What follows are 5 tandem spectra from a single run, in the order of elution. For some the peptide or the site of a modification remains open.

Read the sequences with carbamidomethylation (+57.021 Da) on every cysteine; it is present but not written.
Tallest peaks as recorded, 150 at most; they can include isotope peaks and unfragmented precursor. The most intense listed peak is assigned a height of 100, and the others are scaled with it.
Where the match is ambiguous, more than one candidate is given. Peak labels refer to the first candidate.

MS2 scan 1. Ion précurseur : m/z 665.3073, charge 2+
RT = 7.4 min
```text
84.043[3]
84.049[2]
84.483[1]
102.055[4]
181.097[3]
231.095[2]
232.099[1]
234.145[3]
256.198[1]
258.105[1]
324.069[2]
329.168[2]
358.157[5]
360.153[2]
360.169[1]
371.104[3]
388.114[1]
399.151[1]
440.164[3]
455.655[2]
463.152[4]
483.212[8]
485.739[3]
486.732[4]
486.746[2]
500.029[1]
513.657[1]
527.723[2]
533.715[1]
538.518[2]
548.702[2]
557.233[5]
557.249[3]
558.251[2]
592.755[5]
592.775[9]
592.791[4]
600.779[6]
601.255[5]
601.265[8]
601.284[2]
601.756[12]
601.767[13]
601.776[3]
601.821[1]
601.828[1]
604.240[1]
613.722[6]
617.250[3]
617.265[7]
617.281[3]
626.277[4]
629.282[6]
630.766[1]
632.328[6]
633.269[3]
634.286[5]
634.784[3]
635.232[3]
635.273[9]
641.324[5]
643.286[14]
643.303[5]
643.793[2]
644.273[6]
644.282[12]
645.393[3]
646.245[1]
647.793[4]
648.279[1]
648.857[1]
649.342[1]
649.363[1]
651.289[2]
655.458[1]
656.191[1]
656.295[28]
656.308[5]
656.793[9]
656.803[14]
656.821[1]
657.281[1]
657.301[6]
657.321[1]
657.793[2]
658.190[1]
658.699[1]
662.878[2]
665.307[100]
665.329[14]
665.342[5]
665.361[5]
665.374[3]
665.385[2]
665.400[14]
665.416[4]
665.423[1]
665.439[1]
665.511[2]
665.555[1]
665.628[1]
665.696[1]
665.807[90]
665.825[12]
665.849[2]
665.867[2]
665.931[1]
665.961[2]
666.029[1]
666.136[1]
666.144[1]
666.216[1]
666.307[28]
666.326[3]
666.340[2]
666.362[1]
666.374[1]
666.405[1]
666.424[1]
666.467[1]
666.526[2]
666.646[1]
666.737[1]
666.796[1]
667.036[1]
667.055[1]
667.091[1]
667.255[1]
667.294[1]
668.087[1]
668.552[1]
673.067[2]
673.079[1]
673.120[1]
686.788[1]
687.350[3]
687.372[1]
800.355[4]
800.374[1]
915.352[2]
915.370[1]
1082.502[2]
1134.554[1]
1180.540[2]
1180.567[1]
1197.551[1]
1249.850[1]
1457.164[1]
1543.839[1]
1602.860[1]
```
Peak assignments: 234.145 y(2)+, 644.273 y(5)+, 800.374 y(6)+, 485.739 y(8)++, 600.779 y(10)++, 231.095 b(2)+, 483.212 b(8)++, 1082.502 y(9)-NH3+, 399.151 b(4)-H2O+, 102.055 a(1)+, 656.308 p-H2O++, 665.307 p++, 84.043 imm(E-H2O), 601.284 y(10)++ M+1
What it could be:
  ETEGLRQEMSK and a sodium ion in place of a proton (+21.982 Da), position not fixed by the fragments - tentative, 40%

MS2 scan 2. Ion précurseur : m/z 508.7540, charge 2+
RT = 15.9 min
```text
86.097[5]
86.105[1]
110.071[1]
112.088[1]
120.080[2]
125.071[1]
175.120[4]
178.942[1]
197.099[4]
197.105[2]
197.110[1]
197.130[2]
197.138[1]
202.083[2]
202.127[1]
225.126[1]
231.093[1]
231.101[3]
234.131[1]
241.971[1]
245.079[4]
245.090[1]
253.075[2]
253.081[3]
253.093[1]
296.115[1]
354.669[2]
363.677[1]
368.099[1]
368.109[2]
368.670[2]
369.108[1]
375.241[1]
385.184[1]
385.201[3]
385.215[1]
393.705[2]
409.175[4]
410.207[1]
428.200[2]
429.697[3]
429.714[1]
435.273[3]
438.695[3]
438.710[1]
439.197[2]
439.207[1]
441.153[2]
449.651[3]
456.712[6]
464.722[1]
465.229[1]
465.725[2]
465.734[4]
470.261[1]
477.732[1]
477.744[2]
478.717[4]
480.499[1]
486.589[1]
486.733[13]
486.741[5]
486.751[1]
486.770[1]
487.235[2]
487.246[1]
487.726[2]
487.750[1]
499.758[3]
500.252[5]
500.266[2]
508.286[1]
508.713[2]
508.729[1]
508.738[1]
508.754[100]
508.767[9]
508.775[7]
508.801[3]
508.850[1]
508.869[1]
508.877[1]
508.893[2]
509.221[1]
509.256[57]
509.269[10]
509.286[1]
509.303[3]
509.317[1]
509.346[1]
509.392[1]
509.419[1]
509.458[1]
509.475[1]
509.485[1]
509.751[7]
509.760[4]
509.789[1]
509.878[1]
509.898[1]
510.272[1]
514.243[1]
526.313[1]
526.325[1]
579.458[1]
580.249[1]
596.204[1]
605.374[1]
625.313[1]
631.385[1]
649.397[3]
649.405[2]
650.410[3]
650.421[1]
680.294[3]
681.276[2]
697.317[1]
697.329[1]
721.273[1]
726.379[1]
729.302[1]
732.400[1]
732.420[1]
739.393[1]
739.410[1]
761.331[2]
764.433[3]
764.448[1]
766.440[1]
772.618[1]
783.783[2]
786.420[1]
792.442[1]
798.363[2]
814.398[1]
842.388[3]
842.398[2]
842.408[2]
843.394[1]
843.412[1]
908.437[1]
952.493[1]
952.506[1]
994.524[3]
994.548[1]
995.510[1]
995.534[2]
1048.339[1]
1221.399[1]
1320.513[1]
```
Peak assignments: 175.120 y(1)+, 435.273 y(3)+, 649.405 y(5)+, 764.433 y(6)+, 253.081 b(2)+, 368.109 b(3)+, 729.302 b(6)+, 842.388 b(7)+, 814.398 a(7)+, 508.754 p++, 86.097 imm(L/I), 112.088 imm(R-NH3), 120.080 imm(F), 843.394 b(7)+ M+1
What it could be:
  TEDTIFLR with a sodium ion in place of a proton (+21.982 Da); the site is not settled - tentative, 50%

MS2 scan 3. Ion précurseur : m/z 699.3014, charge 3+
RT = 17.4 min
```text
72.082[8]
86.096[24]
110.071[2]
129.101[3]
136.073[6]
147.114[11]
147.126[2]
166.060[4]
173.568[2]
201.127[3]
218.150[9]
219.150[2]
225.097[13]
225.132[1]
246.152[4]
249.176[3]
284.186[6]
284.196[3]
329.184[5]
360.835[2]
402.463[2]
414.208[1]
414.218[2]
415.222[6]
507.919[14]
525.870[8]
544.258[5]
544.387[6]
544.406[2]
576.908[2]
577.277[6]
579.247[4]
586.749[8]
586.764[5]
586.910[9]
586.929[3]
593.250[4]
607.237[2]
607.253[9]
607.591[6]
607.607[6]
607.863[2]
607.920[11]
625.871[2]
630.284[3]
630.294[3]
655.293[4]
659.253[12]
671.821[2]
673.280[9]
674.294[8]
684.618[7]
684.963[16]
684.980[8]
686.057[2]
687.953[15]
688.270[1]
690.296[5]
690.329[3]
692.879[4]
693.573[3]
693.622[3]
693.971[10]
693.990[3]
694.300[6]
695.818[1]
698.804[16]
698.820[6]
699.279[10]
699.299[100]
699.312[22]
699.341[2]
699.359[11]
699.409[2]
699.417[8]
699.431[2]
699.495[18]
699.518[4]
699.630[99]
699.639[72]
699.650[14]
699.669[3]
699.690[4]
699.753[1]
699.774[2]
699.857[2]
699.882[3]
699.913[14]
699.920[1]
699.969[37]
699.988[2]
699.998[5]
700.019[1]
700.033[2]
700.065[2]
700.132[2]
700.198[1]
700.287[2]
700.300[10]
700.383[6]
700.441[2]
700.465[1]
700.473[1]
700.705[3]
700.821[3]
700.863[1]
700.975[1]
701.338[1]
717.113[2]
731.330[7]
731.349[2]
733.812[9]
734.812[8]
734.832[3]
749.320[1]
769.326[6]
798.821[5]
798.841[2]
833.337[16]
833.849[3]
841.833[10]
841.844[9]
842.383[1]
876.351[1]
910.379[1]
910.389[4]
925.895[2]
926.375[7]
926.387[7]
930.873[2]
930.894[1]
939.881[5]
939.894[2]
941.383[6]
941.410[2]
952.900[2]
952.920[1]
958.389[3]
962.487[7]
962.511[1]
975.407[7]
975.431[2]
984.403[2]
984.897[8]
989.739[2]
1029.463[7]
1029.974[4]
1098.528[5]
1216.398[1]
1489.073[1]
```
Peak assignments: no ion series assigned
What it could be: unknown

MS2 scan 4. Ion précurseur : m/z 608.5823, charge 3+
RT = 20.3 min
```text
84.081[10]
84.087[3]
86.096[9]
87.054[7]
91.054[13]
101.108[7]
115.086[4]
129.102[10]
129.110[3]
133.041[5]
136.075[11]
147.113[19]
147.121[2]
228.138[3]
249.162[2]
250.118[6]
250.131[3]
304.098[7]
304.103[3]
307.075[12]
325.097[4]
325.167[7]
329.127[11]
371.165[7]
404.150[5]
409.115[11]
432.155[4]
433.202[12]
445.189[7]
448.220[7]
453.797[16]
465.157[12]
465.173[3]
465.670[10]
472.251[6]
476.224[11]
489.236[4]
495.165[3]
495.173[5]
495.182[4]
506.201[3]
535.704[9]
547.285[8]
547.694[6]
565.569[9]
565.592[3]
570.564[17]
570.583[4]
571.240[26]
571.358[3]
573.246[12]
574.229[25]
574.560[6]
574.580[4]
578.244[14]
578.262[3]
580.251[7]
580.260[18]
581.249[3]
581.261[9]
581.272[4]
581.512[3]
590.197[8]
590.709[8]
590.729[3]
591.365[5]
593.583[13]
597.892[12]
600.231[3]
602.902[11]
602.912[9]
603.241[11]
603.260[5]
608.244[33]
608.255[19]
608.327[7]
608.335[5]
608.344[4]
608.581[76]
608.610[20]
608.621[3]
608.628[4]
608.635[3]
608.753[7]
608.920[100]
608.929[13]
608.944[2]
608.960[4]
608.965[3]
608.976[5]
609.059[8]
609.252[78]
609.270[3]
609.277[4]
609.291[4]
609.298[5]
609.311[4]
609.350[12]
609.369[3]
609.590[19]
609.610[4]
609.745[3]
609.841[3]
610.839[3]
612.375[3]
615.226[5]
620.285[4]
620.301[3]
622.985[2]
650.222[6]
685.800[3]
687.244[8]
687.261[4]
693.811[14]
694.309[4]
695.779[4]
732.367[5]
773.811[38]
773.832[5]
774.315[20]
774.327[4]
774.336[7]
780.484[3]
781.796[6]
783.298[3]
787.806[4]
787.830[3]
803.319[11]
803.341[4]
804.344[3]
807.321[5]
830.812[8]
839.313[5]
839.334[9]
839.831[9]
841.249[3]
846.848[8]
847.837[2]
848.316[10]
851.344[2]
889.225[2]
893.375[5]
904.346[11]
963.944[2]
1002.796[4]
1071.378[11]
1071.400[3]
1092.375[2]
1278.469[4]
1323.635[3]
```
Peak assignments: 147.113 y(1)+, 433.202 y(4)+, 732.367 y(6)+, 448.220 y(7)++, 693.811 y(12)++, 773.811 y(13)++, 495.173 b(4)+, 1092.375 b(9)+, 1278.469 b(10)+, 129.102 y(1)-H2O+, 600.231 y(10)-NH3++, 846.848 y(14)-NH3++, 87.054 a(1)+, 250.118 a(2)+, 602.912 p-NH3+++, 608.581 p+++, 84.081 imm(K-NH3), 86.096 imm(L/I), 101.108 imm(K), 136.075 imm(Y), 603.241 p-NH3+++ M+1, 694.309 y(12)++ M+1, 774.315 y(13)++ M+1
What it could be:
  NYCGLPGEYWLGNDK + a calcium ion in place of two protons (+37.947 Da) (site open) - fairly confident, 90%
Species: Homo sapiens

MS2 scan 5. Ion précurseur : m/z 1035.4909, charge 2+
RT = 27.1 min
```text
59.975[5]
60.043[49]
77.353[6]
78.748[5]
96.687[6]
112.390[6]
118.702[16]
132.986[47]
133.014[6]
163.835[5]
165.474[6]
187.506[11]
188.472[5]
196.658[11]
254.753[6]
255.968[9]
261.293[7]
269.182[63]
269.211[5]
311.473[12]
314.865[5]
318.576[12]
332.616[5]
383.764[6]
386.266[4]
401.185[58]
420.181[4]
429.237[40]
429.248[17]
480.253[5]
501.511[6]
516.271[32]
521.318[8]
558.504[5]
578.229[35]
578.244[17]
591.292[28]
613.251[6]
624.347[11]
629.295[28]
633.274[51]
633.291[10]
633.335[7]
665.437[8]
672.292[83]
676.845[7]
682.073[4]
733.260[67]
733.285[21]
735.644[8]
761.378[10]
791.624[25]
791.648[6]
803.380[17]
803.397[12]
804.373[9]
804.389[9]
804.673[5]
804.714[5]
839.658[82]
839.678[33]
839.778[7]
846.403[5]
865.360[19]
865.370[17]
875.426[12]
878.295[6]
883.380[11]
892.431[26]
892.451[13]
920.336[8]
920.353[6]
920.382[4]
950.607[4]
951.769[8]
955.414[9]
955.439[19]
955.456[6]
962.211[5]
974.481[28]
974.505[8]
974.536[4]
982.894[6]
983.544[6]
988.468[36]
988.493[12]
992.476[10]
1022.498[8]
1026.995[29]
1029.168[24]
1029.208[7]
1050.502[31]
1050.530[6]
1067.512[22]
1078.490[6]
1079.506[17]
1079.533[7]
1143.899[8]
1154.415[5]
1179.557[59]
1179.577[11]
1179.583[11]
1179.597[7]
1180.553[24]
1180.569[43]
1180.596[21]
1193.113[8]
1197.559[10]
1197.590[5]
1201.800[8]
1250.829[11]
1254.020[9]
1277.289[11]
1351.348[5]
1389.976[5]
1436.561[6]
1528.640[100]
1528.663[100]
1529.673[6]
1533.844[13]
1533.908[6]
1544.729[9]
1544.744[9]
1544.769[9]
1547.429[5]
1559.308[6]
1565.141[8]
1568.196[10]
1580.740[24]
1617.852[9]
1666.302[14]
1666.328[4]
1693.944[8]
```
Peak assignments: 591.292 y(5)+, 803.380 y(7)+, 1078.490 y(10)+, 1179.557 y(11)+, 1528.663 y(14)+, 429.237 b(4)+, 992.476 b(9)+, 1580.740 b(15)+, 974.481 b(9)-H2O+, 1026.995 p-NH3++, 60.043 imm(S), 804.389 y(7)+ M+1, 1529.673 y(14)+ M+1
What it could be:
  SILDISMMTGFAPDTDDLK - tentative, 50%

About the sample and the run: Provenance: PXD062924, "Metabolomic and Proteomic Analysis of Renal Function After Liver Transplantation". Sample source (organism): Homo sapiens. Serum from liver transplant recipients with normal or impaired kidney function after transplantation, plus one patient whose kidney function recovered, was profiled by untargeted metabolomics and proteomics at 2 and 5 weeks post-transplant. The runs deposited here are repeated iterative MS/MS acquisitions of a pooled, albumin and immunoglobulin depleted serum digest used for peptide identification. Serum digested with EasyPep kit; pooled serum depleted of HSA/immunoglobulin; reversed-phase AdvanceBio peptide mapping column, 0.1% formic acid/acetonitrile 51 min gradient; Agilent Q-TOF 6546, positive ESI, iterative MS/MS on pooled sample. Recorded for this sample: run type: pooled QC; method: iterative MS/MS, 8 µl injection, HSA/immunoglobulin depleted. Digestion: trypsin. Which fragmentation method? CID.